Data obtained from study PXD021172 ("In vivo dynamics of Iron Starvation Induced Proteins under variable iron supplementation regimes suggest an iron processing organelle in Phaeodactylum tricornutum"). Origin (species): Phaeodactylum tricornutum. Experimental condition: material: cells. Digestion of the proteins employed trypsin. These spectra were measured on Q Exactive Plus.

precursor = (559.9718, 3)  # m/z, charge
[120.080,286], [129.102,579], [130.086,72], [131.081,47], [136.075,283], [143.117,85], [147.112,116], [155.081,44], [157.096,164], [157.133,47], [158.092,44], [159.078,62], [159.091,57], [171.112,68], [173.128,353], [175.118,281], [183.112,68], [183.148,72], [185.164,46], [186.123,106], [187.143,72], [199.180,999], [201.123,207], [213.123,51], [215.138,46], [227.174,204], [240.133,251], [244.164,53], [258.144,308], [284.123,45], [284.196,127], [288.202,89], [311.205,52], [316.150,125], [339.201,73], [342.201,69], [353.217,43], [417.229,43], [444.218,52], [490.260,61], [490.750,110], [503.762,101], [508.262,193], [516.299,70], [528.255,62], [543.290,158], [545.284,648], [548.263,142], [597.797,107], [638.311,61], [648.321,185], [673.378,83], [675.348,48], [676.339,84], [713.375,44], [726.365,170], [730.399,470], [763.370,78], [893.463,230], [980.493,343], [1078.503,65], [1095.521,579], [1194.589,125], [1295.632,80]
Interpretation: IIGVTVDSYGKPC[Carbamidomethyl]LR
Confidence in the match: near certain, 99%
Chemical formula: C74H124N20O22S; Monoisotopic mass: 1676.8920 Da; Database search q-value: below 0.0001; From protein: Glycine cleavage system P protein (GDCP, B7G5Z8); Protein positions: 330-344; Protein's organism: Phaeodactylum tricornutum
Annotation: y1 (175.118), y2 (288.202), y4 (545.284), y5 (673.378), y6 (730.399), y7 (893.463), y8 (980.493), y8^2+ (490.750), y9 (1095.521), y9^2+ (548.263), y10 (1194.589), y10^2+ (597.797), y11 (1295.632), y11^2+ (648.321), y13^2+ (726.365), b2 (227.174), b3 (284.196), y1-NH3 (158.092), y4-NH3 (528.255), y6-NH3 (713.375), y9-NH3 (1078.503), a2 (199.180), internal GV-CO (129.102), internal IG-CO (143.117), internal GV (157.096), internal IG (171.112), internal VT-CO (173.128), internal VT-H2O (183.112), internal GK (186.123), internal VT (201.123), internal GVT-H2O (240.133), internal GVT (258.144), internal TVD (316.150), Y immonium (136.075)